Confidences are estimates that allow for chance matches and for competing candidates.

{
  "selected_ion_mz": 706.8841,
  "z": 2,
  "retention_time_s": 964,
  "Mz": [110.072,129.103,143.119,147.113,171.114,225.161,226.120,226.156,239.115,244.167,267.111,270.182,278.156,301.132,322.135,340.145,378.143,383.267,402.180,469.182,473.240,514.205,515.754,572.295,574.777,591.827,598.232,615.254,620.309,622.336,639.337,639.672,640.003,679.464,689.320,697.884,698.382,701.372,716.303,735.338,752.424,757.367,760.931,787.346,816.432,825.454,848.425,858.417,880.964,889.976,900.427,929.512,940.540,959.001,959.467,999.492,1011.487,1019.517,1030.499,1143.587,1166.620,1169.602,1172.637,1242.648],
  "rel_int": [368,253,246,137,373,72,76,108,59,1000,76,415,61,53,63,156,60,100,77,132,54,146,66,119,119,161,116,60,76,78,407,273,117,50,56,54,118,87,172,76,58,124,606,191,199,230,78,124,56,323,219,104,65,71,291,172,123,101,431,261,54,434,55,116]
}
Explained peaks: y1 +K at 147.113, y2 +P at 244.167, y4 +ND at 473.240, y5 +F at 620.309, y6 +H at 757.367, y7 +T at 858.417, y8 +T at 959.467, y9 +A at 1030.499, y9 2+ at 515.754, y10 +L at 1143.587, y10 2+ at 572.295, y11 +V at 1242.648, b2 +AV at 171.114, b3 +V at 270.182, b4 +L at 383.267, b9 at 940.540, b11 +ND at 1169.602, y1-H2O at 129.103, y2-H2O at 226.156, a2 at 143.119, precursor-H2O 2+ at 697.884, precursor-NH3 2+ at 698.382, int TH at 239.115, int HFND at 514.205, imm. H at 110.072
Peptide call: AVVLATTHFNDPK (confidence 99%)
Chemical formula: C64H101N17O19; Error: +5.4 ppm; Bonds covered: 10 of 12; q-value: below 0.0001; Source protein: Pyridoxal 5'-phosphate synthase subunit PdxS (pdxS, A0A8S0XAI0); Organism: Acididesulfobacillus acetoxydans; Precursor neutral mass: 1411.754 Da; Order not fixed by the main ion series: A1-V2, N10-D11

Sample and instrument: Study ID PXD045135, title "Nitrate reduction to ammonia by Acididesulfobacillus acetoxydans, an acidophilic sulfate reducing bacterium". Sampled organism(s): Acididesulfobacillus acetoxydans. Sample conditions: strain: DSM 29876; material: cells; medium: anoxic basal medium with glycerol and yeast extract; time: mid-exponential phase; treatment: nitrate as electron acceptor (20 mM nitrate). Digest: trypsin. Run on Orbitrap Exploris 480, fragmented with HCD.